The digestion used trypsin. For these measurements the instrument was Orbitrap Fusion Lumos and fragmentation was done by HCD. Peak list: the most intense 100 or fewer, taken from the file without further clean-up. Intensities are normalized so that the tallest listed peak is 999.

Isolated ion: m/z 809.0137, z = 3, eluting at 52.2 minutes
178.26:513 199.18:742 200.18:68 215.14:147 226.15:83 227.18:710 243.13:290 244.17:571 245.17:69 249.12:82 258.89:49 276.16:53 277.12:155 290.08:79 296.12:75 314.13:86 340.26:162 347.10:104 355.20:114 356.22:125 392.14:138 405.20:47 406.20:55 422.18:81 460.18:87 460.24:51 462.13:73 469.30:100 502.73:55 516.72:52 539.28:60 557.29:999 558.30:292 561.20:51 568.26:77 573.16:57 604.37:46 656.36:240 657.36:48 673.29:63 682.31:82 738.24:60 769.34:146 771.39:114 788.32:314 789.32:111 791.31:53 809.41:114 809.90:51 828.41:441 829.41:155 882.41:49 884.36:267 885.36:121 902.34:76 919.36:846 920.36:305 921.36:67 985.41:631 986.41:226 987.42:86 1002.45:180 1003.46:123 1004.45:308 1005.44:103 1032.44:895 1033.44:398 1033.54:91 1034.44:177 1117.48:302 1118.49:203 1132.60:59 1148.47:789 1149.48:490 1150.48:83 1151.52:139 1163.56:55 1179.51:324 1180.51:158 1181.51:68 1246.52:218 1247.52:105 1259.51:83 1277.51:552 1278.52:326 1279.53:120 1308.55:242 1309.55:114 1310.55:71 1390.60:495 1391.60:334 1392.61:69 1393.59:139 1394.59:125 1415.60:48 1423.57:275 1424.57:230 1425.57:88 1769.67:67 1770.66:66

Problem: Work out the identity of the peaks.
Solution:
m/z 226.15: y2-H2O
m/z 244.17: y2
m/z 245.17: y2 isotope
m/z 249.12: int(FE-CO)
m/z 277.12: int(FE)
m/z 290.08: int(DC(+71.04))
m/z 296.12: int(PSE-H2O)
m/z 314.13: int(PSE)
m/z 347.10: int(DC(+71.04)G)
m/z 355.20: y3-H2O
m/z 392.14: int(FED)
m/z 406.20: y8-NH3++
m/z 460.18: b8++
m/z 460.24: y4
m/z 462.13: int(DC(+71.04)GD)
m/z 516.72: b9++
m/z 539.28: y5-H2O
m/z 557.29: y5
m/z 558.30: y5 isotope
m/z 656.36: y6
m/z 657.36: y6 isotope
m/z 673.29: b6
m/z 771.39: y7
m/z 788.32: b7
m/z 789.32: b7 isotope
m/z 828.41: y8
m/z 829.41: y8 isotope
m/z 902.34: b8-NH3
m/z 919.36: b8
m/z 920.36: b8 isotope
m/z 921.36: b8 2nd isotope
m/z 1002.45: y9
m/z 1003.46: y9 isotope
m/z 1004.45: a9
m/z 1005.44: a9 isotope
m/z 1032.44: b9
m/z 1033.44: b9 isotope
m/z 1034.44: b9 2nd isotope
m/z 1117.48: y10
m/z 1118.49: y10 isotope
m/z 1151.52: a10
m/z 1179.51: b10
m/z 1180.51: b10 isotope
m/z 1181.51: b10 2nd isotope
m/z 1246.52: y11
m/z 1247.52: y11 isotope
m/z 1308.55: b11
m/z 1309.55: b11 isotope
m/z 1310.55: b11 2nd isotope
m/z 1393.59: y12
m/z 1394.59: y12 isotope
m/z 1423.57: b12
m/z 1424.57: b12 isotope
m/z 1425.57: b12 2nd isotope
m/z 1769.67: b15
m/z 1770.66: b15 isotope

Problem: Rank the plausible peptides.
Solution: DSAQRDDMIFEDC(+71.04)GDVPSEPK [90%]